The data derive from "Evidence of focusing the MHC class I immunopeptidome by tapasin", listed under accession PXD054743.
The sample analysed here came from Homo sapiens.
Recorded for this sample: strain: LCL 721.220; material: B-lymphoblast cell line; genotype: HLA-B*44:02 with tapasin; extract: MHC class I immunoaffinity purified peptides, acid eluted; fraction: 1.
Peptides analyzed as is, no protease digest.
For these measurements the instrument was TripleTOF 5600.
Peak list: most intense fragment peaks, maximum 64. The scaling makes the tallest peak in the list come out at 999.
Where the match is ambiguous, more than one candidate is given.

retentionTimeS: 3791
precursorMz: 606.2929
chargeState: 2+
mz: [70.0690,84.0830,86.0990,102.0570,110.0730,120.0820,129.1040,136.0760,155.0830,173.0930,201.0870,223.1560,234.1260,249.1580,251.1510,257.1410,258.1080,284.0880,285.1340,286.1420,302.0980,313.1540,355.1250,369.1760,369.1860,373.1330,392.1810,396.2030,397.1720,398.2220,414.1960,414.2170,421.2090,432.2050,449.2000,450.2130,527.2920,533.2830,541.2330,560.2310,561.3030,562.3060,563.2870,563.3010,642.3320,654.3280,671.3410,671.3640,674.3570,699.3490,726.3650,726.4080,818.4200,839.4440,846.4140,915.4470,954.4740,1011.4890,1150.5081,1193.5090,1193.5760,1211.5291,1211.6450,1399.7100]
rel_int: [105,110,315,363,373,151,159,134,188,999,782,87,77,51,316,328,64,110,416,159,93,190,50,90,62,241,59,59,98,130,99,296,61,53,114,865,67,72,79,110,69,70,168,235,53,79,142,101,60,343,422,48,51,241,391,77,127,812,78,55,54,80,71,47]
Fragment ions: 110.07 (H immonium) | 120.08 (F immonium) | 136.08 (Y immonium) | 173.09 (a2) | 201.09 (b2) | 223.16 (int. LH-CO) | 251.15 (int. LH) | 257.14 (int. HF-CO) | 258.11 (b3) | 284.09 (int. EGD-H2O) | 285.13 (int. HF) | 286.14 (int. GDL) | 302.10 (int. EGD) | 313.15 (y2) | 355.13 (b4-H2O) | 373.13 (b4) | 392.18 (int. DLY) | 432.21 (y3-H2O) | 449.20 (int. GDLY) | 450.21 (y3) | 563.30 (y4) | 726.37 (y5) | 839.44 (y6) | 954.47 (y7) | 1011.49 (y8)
Match: AEGDLYLHFF
Chance of being right: 99%
Mods: none; Bonds covered: 7 of 9; Organism: Homo sapiens; Neutral mass: 1210.571 Da